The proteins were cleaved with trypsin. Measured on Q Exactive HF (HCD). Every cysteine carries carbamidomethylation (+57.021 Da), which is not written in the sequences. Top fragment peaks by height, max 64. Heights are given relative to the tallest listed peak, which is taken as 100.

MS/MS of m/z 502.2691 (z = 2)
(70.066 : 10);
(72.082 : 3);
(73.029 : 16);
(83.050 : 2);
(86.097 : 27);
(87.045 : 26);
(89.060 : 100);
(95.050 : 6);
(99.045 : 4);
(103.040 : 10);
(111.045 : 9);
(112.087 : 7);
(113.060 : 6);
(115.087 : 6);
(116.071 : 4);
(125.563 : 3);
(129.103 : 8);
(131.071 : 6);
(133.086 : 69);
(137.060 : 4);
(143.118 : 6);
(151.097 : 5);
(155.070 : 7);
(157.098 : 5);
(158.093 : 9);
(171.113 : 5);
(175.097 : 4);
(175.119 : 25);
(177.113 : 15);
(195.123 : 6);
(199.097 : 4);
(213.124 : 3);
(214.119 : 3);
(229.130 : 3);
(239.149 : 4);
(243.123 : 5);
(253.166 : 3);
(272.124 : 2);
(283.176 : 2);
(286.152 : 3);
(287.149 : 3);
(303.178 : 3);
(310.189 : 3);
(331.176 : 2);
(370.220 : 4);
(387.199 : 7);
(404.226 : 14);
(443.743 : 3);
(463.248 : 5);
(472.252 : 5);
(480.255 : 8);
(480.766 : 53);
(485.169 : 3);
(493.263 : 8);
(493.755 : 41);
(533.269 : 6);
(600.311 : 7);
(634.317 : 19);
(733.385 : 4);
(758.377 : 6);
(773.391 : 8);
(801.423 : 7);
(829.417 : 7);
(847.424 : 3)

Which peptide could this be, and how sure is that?
SLGRGETGAR
Match confidence: 99%

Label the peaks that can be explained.
immonium L/I at 86.097 | immonium R-NH3 at 112.087 | y1-NH3 at 158.093 | y1 at 175.119 | y2-NH3 at 229.130 | y3-NH3 at 286.152 | y3 at 303.178 | y4-NH3 at 387.199 | y4 at 404.226 | precursor-H2O²⁺ at 493.263 | precursor-NH3²⁺ at 493.755 | y5 at 533.269 | b6 at 600.311 | b8 at 758.377 | a9 at 801.423 | b9 at 829.417

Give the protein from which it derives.
Penicillin-binding protein 1A (mrcA, A0A0S4KT04), residues 711 to 720.

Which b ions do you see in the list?
b6, b8 and b9.